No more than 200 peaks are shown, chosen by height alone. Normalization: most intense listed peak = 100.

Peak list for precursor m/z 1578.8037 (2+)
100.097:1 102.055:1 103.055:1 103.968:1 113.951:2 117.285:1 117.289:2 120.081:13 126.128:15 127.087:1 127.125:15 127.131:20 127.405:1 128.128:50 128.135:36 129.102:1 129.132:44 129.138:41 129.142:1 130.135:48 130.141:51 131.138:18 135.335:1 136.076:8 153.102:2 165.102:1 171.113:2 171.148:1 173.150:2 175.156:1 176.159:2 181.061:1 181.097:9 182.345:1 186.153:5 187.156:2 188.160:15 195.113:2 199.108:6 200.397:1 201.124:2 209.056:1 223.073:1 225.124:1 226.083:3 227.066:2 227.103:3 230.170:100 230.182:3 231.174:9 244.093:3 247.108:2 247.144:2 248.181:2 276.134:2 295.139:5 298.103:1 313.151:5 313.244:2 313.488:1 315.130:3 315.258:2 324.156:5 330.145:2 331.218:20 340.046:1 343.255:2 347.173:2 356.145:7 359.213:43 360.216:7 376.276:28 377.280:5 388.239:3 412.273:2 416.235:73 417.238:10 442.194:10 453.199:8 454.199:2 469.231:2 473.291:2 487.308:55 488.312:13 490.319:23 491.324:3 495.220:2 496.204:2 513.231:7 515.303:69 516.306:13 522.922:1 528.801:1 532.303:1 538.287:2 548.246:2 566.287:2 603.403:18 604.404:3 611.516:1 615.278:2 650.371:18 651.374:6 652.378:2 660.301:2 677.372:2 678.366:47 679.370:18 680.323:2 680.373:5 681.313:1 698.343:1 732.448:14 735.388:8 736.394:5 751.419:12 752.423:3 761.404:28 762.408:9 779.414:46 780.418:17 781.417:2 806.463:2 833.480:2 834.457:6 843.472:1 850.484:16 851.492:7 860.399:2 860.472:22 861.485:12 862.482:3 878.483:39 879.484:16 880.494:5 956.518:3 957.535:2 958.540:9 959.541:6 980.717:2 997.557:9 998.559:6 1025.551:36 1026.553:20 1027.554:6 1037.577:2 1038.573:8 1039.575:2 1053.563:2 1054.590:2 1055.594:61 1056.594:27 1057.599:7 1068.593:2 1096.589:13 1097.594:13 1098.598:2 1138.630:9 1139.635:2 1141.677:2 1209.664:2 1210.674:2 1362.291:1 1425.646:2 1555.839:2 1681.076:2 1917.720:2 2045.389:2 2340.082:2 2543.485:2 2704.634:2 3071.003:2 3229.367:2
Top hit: (+229.16)-EGVYTVFAPTNEAFQAM(+15.99)PPEELNK(+229.16)
Probability: 99%
Modifications: a TMT 6/10/11-plex tag on the N-terminus, oxidation on M17 and a TMT 6/10/11-plex tag on K24; Chemical formula: C137[13C]8H220N30[15N]2O44S; Precursor error: +1.2 ppm; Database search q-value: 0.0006
Fragment annotation:
y(1) 376.28
y(2) 490.32
y(3) 603.40
y(4) 732.45
y(6) 958.54
y(7) 1055.59
b(1) 359.21
b(2) 416.24
b(3) 515.30
b(4) 678.37
b(5) 779.41
b(6) 878.48
b(7) 1025.55
b(8) 1096.59
y(2)-17 473.29
y(5)-18 843.47
y(7)-18 1037.58
y(7)-17 1038.57
y(8)-64 1138.63
y(9)-64 1209.66
y(12)-64 1555.84
b(5)-18 761.40
b(6)-18 860.47
a(1) 331.22
a(2) 388.24
a(3) 487.31
a(4) 650.37
a(5) 751.42
a(6) 850.48
a(7) 997.56
a(8) 1068.59
int PT-28 171.11
int PT-18 181.10
int PP 195.11
int PT 199.11
int TV 201.12
int NE-18 226.08
int PE 227.10
int NE 244.09
int VF 247.14
int FQ 276.13
int PTN-18 295.14
int PTN 313.15
int NEA 315.13
int PPE 324.16
int AFQ 347.17
int PEE 356.15
int PTNE 442.19
int PPEE 453.20
int PEEL 469.23
int PTNEA 513.23
int PTNEAF 660.30
int PPEELN 680.32
imm(E) 102.06
imm(F) 120.08
imm(Y) 136.08
tag ion 230.17
tag reporter 126.13
tag reporter 127.13
tag reporter 127.13
tag reporter 128.13
tag reporter 128.14
tag reporter 129.13
tag reporter 129.14
tag reporter 129.14
tag reporter 130.14
tag reporter 130.14
tag reporter 131.14
tag ion iso1 231.17
b(1) iso1 360.22
y(1) iso1 377.28
b(2) iso1 417.24
int PPEE iso1 454.20
a(3) iso1 488.31
y(2) iso1 491.32
b(3) iso1 516.31
y(3) iso1 604.40
a(4) iso1 651.37
a(4) iso2 652.38
b(4) iso1 679.37
b(4) iso2 680.37
a(5) iso1 752.42
b(5)-18 iso1 762.41
b(5) iso1 780.42
b(5) iso2 781.42
a(6) iso1 851.49
b(6) iso1 879.48
b(6) iso2 880.49
y(6) iso1 959.54
a(7) iso1 998.56
b(7) iso1 1026.55
b(7) iso2 1027.55
y(7)-17 iso1 1039.58
y(7) iso1 1056.59
y(7) iso2 1057.60
b(8) iso1 1097.59
b(8) iso2 1098.60
y(8)-64 iso1 1139.64
y(9)-64 iso1 1210.67

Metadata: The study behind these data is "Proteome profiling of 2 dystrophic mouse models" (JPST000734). Sample species: Mus musculus. Digestion: trypsin. Instrument: Q Exactive (fragmentation by HCD).